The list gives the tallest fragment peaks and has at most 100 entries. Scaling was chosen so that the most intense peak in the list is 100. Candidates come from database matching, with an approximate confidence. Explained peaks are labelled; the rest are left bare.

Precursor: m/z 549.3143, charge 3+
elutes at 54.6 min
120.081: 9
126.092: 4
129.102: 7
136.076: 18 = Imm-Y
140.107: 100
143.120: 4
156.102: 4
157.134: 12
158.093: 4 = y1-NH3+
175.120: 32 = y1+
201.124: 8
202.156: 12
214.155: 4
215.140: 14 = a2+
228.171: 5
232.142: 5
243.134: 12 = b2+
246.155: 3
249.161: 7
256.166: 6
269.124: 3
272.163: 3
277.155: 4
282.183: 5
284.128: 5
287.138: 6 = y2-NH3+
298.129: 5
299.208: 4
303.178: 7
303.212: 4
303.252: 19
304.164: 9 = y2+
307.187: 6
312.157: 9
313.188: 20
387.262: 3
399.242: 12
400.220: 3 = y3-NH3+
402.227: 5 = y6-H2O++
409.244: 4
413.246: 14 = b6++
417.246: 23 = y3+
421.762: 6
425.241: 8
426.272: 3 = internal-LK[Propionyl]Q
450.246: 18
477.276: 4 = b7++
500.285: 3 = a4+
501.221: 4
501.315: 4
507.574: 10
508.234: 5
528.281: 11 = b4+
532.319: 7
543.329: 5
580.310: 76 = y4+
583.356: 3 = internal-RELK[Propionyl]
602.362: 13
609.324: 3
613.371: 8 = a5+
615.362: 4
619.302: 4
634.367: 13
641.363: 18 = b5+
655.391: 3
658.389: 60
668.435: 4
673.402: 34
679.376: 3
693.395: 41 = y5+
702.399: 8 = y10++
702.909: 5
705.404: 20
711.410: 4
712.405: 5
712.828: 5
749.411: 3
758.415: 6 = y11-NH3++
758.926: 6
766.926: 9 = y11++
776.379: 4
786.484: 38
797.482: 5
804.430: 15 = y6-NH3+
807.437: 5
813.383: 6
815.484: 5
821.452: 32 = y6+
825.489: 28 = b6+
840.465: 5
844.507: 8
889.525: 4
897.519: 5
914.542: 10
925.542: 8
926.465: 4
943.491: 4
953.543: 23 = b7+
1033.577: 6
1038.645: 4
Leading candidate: LERELK[Propionyl]QLYLER
Confidence: 90%
Modifications: propionylation on K6; Calculated monoisotopic mass: 1644.9199 Da; Precursor mass error: +0.7 ppm; Share of listed intensity explained: 39%; Bond coverage: 10 of 11; Taxon: Homo sapiens; Measured neutral mass: 1644.921 Da

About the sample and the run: Species of origin: Homo sapiens. Experimental condition: strain: U2OS; material: cells (histone gel bands from total extract). Digestion: trypsin. Instrument = Q Exactive HF; fragmentation = HCD.